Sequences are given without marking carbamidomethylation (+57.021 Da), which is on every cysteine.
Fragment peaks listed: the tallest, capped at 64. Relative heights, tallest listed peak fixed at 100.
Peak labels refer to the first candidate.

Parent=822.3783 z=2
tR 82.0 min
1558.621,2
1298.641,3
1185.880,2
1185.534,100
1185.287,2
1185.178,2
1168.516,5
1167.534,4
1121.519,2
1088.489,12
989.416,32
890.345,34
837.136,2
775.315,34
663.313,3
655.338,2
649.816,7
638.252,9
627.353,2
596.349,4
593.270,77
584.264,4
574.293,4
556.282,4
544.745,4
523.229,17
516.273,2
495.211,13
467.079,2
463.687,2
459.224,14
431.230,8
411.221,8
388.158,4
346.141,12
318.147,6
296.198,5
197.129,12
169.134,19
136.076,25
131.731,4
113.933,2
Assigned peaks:
  523.23 y4
  638.25 y5
  775.32 y6
  890.35 y7
  989.42 y8
  495.21 y8²⁺
  1088.49 y9
  544.75 y9²⁺
  1185.53 y10
  593.27 y10²⁺
  1298.64 y11
  649.82 y11²⁺
  346.14 b3
  459.22 b4
  556.28 b5
  655.34 b6
  1121.52 b10
  1167.53 y10-H2O
  1168.52 y10-NH3
  584.26 y10-H2O²⁺
  318.15 a3
  431.23 a4
  627.35 a6
  169.13 PV-CO internal
  197.13 PV internal
  296.20 PVV internal
  663.31 PVVDHD internal
  136.08 imm. Y
Suggested sequence: [Gln->pyro-Glu]-QAYLPVVDHDTCSR
Confidence: 99%
PTMs: cyclisation to pyroglutamate on the N-terminus | Theoretical neutral mass: 1642.7410 Da | Mass error: +0.7 ppm | Protein match: pancreatic elastase (cela1.3, A0A8M9PRR3) | Residues: 191-204 | Order not fixed by the main ion series: Q1-Y3, T11-R14

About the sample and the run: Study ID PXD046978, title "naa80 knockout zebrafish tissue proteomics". The material is from Danio rerio. Sample conditions: material: gut; genotype: wild type. Digested with trypsin. Instrument: Orbitrap Exploris 480 (fragmentation by HCD).